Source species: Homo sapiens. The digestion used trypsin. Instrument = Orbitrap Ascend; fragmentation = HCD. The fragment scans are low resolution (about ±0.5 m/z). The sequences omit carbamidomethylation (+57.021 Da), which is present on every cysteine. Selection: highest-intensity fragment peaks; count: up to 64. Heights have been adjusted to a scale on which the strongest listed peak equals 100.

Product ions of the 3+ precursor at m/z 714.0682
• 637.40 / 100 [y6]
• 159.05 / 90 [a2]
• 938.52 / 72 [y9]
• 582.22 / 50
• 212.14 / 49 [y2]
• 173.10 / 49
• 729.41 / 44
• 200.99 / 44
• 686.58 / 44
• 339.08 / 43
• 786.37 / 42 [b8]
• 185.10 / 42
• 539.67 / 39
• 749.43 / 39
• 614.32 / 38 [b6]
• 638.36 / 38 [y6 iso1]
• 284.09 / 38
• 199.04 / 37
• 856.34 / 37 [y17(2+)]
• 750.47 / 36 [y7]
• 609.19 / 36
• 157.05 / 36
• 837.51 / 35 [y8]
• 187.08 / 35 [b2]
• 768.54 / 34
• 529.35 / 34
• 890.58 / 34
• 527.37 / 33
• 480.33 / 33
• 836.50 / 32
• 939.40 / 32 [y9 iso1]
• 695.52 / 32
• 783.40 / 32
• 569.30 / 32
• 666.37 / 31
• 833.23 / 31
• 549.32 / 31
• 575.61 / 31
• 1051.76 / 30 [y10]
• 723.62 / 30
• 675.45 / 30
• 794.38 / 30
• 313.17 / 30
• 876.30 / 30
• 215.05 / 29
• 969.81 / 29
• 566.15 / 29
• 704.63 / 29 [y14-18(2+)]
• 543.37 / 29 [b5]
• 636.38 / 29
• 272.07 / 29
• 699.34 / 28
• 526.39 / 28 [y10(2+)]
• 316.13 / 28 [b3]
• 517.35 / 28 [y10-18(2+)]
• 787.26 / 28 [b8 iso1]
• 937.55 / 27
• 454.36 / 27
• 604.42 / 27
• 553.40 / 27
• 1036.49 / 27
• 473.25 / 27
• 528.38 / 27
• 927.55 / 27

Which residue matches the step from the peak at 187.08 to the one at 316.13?
That is a gap of 129.05, so it matches glutamate (E) (residue mass 129.04).

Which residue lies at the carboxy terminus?
That is lysine (K).

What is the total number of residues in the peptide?
The peptide is 21 residues long.

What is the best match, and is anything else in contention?
SVENLATATTTLTSLAQLLGK[+8.0142] (prob. 0.99)

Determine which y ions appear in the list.
y2, y6, y7, y8, y9, y10 and y17.

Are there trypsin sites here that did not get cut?
No, none.

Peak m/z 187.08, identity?
The peak at m/z 187.08 belongs to b2, i.e. the first 2 residues (SV), charge 1+.

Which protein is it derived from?
GPI-anchor transamidase component PIGS (PIGS, Q96S52), residues 431 to 451.